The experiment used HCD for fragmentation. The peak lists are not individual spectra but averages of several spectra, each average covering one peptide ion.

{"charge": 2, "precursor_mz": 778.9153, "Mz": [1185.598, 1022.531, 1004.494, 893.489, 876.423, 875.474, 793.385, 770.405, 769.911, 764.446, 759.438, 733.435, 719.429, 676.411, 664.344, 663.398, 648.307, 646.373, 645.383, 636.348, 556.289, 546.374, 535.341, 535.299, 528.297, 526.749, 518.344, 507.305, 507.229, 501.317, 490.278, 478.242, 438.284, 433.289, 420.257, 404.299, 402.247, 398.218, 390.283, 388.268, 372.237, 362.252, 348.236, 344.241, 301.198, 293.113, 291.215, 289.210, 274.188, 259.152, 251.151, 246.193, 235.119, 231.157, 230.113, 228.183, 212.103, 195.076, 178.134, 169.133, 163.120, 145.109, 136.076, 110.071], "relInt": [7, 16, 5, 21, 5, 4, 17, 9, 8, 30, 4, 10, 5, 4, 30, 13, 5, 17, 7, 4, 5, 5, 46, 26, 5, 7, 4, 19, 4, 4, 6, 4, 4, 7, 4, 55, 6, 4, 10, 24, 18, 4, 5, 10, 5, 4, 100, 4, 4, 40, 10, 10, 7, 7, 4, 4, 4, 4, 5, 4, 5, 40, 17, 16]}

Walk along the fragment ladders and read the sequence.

Charge 2+ and m/z 778.9153 put the neutral mass of the precursor at 1555.816 Da.

From the C-terminus, the y series, with water plus one proton (19.018) as its origin:
y1 291.215: +272.197 = K(+144.10)
y2 404.299: +113.084 = L/I
y3 535.341: +131.042 = M
y4 663.398: +128.057 = Q
y5 764.446: +101.048 = T
y6 893.489: +129.043 = E
y8 1185.598: +292.109 = possibly E + Y
From: last y ion; to: whole peptide (MH+); difference: 371.23 = possibly A + R, or L/I + N, or Q + V, after taking off the terminal +144.10

Reading from the N-terminal end, the b series starts at a proton (1.007):
b1 259.152: +258.145 = N with the terminal +144.10
b2 372.237: +113.085 = L/I
b3 535.299: +163.062 = Y
b4 664.344: +129.045 = E
b5 793.385: +129.041 = E

The peptide comes out as [+144.1021]-NIYEETQMLK[+144.1021], calculated mass 1555.816 Da. The masses do not tell L from I, so that choice is not read from the ladders.

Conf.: 99%
Identified fragments: 136.08 = imm(Y), 145.11 = tag ion, 212.10 = int. TQ-H2O, 230.11 = int. TQ, 231.16 = a1+, 259.15 = b1+, 274.19 = y1-NH3+, 291.22 = y1+, 293.11 = int. YE, 344.24 = a2+, 372.24 = b2+, 404.30 = y2+, 507.31 = a3+, 535.30 = b3+, 535.34 = y3+, 636.35 = a4+, 645.38 = y4-H2O+, 646.37 = y4-NH3+, 663.40 = y4+, 664.34 = b4+, 764.45 = y5+, 769.91 = precursor-H2O++, 770.41 = precursor-NH3++, 793.39 = b5+, 875.47 = y6-H2O+, 876.42 = b6-H2O+, 893.49 = y6+, 1185.60 = y8+